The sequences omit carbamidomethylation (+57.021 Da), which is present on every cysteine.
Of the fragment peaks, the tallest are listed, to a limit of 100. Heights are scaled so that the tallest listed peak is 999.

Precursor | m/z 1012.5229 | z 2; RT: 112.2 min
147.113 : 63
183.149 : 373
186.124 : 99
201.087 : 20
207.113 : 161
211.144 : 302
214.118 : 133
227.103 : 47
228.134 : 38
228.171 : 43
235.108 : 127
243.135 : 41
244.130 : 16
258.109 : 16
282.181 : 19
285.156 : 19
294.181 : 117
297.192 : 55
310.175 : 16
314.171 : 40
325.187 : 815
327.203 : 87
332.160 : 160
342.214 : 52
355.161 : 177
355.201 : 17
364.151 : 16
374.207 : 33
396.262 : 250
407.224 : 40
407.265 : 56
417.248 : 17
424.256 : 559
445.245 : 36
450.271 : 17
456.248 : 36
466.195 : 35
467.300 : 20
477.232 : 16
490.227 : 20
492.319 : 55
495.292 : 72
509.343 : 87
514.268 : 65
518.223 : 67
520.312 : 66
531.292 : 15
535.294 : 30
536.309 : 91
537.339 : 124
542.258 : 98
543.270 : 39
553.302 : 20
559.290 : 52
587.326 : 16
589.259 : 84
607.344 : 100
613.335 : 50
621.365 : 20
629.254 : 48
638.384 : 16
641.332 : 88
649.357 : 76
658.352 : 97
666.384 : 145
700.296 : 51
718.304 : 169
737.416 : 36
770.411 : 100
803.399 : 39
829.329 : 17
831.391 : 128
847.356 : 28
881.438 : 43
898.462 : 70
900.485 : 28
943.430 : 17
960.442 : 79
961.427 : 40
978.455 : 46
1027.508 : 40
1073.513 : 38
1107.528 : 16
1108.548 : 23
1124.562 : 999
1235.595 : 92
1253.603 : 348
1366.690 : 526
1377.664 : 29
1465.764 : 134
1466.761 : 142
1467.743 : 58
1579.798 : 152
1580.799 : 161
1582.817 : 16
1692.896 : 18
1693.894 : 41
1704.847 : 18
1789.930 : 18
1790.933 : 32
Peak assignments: y1 = 147.113 | y2 = 294.181 | y3 = 407.265 | y4 = 536.309 | y5 = 607.344 | y6 = 770.411 | y7 = 898.462 | y8 = 1027.508 | y9 = 1124.562 | y10 = 1253.603 | y11 = 1366.690 | y12 = 1465.764 | y13 = 1579.798 | y14 = 1692.896 | y15 = 1789.930 | b2 = 235.108 | b3 = 332.160 | b4 = 445.245 | b5 = 559.290 | b6 = 658.352 | b8 = 900.485 | y7-NH3 = 881.438 | y9-NH3 = 1107.528 | y10-H2O = 1235.595 | b5-NH3 = 542.258 | b6-NH3 = 641.332 | a2 = 207.113 | a4 = 417.248 | a5 = 531.292 | int. PL-CO = 183.149 | int. NV-CO = 186.124 | int. AE = 201.087 | int. PL = 211.144 | int. NV = 214.118 | int. EP = 227.103 | int. LN = 228.134 | int. LE = 243.135 | int. EQ = 258.109 | int. AEL = 314.171 | int. PLN = 325.187 | int. LNV = 327.203 | int. PEQ = 355.161 | int. YAE = 364.151 | int. YPL = 374.207 | int. PLNV = 424.256 | int. NVLE = 456.248 | int. YAEL = 477.232 | int. PEQY = 518.223 | int. PLNVL = 537.339 | int. PEQYA = 589.259 | int. PLNVLE = 666.384 | int. PEQYAE = 718.304 | b5-NH3 iso1 = 543.270 | y12 iso1 = 1466.761 | y12 iso2 = 1467.743 | y13 iso1 = 1580.799 | y15 iso1 = 1790.933
Sequence: AYPLNVLEPEQYAELFK
ID confidence: 0.99
PTMs: none
Theoretical neutral mass: 2023.0302 Da
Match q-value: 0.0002
Neutral mass: 2023.031 Da
Order taken from the database: A1-Y2

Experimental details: Sample details: organism: Helicobacter pylori. Proteolysis was carried out with trypsin.